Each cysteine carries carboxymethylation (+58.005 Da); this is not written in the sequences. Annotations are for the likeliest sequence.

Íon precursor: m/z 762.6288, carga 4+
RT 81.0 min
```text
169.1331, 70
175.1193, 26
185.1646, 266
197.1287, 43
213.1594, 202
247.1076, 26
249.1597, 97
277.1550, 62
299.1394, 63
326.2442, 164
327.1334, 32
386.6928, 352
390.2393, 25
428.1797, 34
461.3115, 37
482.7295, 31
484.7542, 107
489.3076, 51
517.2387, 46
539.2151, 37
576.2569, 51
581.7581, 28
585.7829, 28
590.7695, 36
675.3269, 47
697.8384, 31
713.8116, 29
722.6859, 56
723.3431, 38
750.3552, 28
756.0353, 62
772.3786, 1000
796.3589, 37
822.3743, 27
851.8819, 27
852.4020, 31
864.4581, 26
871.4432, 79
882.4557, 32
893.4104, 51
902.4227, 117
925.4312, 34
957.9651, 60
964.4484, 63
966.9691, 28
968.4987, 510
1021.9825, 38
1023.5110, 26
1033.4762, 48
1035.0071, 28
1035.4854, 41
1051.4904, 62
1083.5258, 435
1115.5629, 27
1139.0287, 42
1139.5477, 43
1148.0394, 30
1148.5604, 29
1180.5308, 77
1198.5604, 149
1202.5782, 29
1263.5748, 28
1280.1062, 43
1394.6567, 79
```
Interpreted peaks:
  772.3786 y6
  968.4987 y8
  1083.5258 y20^2
  386.6928 y6^2
  185.1646 a2
  213.1594 b2
  326.2442 b3
  1198.5604 y22^2
  484.7542 y8^2
  249.1597 LY-28 internal
  871.4432 y7
  169.1331 PV-28 internal
  299.1394 YY-28 internal
  277.1550 LY internal
  957.9651 b18-18^2
  722.6859 y20^3
  489.3076 b4
  576.2569 y4
  675.3269 y5
  1139.5477 y21-17^2
  1280.1062 y23^2
  197.1287 PV internal
  1139.0287 y21-18^2
  461.3115 a4
  428.1797 YYT internal
  327.1334 YY internal
  882.4557 b7
  1148.0394 y21^2
  966.9691 b18^2
  1035.0071 y19^2
  1115.5629 y9
  175.1193 y1
  864.4581 b7-18
  390.2393 ILY internal
Rank 1: VILYYTEPGSQVSHEAASFPVPVM[Dioxidation]THR
Certainty: highly likely, 85%
Chemical formula: C137H207N35O42S
Calculated mass: 3046.4859 Da
Intensity explained: 77%
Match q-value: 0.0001
Precursor neutral mass: 3046.486 Da

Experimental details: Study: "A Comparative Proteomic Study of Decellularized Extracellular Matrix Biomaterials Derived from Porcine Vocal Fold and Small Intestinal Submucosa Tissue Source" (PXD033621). The origin of the sample is Sus scrofa. Recorded for this sample: material: small intestinal submucosa; treatment: decellularized (commercial). The digesting enzyme was trypsin. MS instrument: Orbitrap Fusion.